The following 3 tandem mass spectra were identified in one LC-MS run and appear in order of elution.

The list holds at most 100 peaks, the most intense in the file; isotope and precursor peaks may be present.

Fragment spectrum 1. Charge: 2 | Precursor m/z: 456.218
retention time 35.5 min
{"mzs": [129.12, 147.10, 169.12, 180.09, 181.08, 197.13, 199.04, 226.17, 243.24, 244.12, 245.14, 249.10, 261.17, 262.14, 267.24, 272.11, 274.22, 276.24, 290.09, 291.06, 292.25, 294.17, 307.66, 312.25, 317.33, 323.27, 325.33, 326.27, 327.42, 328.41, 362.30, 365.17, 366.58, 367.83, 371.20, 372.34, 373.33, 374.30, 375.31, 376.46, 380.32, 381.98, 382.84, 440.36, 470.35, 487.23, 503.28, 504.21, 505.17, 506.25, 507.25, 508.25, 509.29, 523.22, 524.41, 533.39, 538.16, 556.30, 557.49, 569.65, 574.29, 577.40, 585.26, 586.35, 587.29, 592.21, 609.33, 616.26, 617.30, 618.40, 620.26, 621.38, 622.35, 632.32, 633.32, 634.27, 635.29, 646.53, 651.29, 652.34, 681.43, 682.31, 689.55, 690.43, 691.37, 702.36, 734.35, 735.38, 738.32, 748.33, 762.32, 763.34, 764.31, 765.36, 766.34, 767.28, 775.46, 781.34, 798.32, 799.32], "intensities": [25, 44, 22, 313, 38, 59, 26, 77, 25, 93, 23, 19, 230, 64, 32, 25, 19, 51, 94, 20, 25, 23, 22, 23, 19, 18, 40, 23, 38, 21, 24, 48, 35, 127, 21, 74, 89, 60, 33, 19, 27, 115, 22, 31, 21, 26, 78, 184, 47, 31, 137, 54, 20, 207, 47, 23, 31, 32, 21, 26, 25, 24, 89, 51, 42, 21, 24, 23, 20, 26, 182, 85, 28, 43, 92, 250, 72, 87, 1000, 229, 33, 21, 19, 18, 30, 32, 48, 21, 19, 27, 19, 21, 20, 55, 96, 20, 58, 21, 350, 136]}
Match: IM[Oxidation]QDFNK (very high, 99%)
Mods: oxidation on M2
Chemical formula: C39H62N10O13S
Neutral mass: 910.421 Da
Peak assignments: 651.29 y5, 798.32 y6, 634.27 b5-NH3 or y5-NH3, 261.17 y2 or b2, 652.34 y5 isotope, 523.22 y4, 504.21 b4, 799.32 y6 isotope, 244.12 y2-NH3 or b2-NH3, 633.32 y5-H2O or b5-H2O, 765.36 b6, 524.41 y4 isotope, 147.10 y1, 748.33 b6-NH3, 487.23 b4-NH3, 129.12 y1-H2O, 371.20 b3-H2O, 781.34 y6-NH3

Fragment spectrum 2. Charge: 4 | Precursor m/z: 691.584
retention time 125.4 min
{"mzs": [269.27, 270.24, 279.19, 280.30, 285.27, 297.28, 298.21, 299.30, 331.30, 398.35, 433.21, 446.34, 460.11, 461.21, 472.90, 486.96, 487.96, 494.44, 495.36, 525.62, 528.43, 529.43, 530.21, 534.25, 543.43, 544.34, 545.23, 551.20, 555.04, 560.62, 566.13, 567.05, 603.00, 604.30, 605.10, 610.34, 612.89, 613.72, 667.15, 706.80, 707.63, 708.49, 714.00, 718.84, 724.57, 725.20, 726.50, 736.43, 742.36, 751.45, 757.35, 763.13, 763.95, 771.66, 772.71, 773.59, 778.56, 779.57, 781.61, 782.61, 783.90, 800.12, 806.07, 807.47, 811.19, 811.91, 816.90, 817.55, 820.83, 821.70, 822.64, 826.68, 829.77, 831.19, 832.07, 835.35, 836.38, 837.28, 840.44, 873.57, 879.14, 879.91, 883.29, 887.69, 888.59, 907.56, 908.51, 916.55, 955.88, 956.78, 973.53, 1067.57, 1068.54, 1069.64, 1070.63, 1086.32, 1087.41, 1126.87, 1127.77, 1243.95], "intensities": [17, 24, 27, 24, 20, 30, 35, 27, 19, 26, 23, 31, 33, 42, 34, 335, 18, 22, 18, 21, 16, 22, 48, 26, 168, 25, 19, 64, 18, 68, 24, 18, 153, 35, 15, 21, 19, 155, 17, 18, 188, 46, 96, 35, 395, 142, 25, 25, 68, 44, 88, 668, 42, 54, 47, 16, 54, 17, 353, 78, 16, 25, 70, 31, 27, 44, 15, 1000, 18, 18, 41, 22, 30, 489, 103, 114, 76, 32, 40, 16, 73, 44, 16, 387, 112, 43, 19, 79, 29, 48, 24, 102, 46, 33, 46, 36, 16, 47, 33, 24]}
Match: QWYDLFHIVNDAGHC[Carbamidomethyl]ENGLYALK (very high, 99%)
Mods: carbamidomethylation on C15
Chemical formula: C126H179N33O36S
Protein match: Transketolase (B9G79_02120, A0A1Z3N4N1)
Residues: 88-110
Species: Bdellovibrio bacteriovorus
Neutral mass: 2762.307 Da
Peak assignments: 817.55 y21^3+, 763.13 y20^3+, 831.19 y15^2+, 724.57 y13^2+ or y19^3+, 887.69 y16^2+, 781.61 y14^2+, 707.63 b11-H2O^2+, 543.43 b8-H2O^2+, 613.72 b15-H2O^3+, 603.00 y10^2+, 835.35 b6-H2O, 1067.57 y9, 714.00 b18-H2O^3+ or b18-NH3^3+, 757.35 b19^3+ or y20-NH3^3+, 778.56 y7, 1068.54 y9 isotope, 907.56 y8, 461.21 b3-NH3, 494.44 y4, 908.51 y8 isotope, 779.57 y7 isotope

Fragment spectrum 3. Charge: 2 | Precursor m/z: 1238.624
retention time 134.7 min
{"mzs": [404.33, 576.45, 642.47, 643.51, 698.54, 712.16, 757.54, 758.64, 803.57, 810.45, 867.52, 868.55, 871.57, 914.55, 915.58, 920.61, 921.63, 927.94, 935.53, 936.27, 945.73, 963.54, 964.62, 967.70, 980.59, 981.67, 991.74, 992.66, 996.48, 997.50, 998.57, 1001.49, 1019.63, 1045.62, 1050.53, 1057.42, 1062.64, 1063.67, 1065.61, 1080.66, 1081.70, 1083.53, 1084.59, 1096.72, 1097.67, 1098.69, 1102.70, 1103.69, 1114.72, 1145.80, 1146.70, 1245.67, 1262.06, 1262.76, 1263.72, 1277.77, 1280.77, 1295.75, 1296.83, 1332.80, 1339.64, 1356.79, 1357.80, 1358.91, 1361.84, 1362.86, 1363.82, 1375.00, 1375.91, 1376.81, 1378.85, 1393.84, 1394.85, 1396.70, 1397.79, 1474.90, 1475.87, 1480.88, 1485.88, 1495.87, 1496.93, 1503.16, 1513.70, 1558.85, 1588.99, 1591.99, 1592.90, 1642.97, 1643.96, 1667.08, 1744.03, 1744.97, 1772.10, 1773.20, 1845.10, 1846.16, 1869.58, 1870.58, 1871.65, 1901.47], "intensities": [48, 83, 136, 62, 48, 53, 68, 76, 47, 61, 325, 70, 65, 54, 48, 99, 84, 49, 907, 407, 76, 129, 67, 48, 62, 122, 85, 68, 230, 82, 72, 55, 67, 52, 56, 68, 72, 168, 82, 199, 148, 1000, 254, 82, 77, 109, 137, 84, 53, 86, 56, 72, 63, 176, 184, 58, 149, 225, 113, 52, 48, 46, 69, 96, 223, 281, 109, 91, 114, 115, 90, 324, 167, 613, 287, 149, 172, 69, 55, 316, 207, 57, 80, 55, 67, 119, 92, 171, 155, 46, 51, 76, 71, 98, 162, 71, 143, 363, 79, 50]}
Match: NLYQLTTFVTVISEGSM[Oxidation]TAAADK (very high, 99%)
Mods: oxidation on M17
Chemical formula: C108H174N26O38S
Neutral mass: 2475.233 Da
Peak assignments: 1083.53 y11, 1396.70 y14, 867.52 y9, 1393.84 b12, 1495.87 y15, 1397.79 y14 isotope, 1084.59 y11 isotope, 996.48 y10, 1295.75 y13, 1496.93 y15 isotope, 1080.66 b9, 1263.72 b11-NH3, 1262.76 b11-H2O, 1642.97 y16, 1063.67 b9-NH3, 1394.85 b12 isotope, 1845.10 y18, 1643.96 y16 isotope, 1280.77 b11, 1081.70 b9 isotope, 963.54 b8-H2O, 981.67 b8, 1591.99 b14-H2O, 1376.81 b12-NH3, 1375.91 b12-H2O, 1296.83 y13 isotope, 1378.85 y14-H2O, 576.45 y6, 1065.61 y11-H2O, 997.50 y10 isotope, 1062.64 b9-H2O, 1846.16 y18 isotope, 868.55 y9 isotope, 1480.88 b13, 810.45 y8, 1277.77 y13-H2O, 1744.03 y17, 404.33 y4, 1667.08 b15

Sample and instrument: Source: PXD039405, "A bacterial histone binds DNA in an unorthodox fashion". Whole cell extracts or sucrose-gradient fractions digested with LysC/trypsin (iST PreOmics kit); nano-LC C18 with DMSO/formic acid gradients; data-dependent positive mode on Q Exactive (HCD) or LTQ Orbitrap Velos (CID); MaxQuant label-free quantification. The sample: organism: Bdellovibrio bacteriovorus; material: cells; extract: sucrose gradient top fraction (soluble cytosolic proteins); method: LTQ Orbitrap Velos, CID, 120 min stepped gradient. The proteins were cleaved with trypsin. These are CID spectra. Fragment tolerance: 0.5 m/z.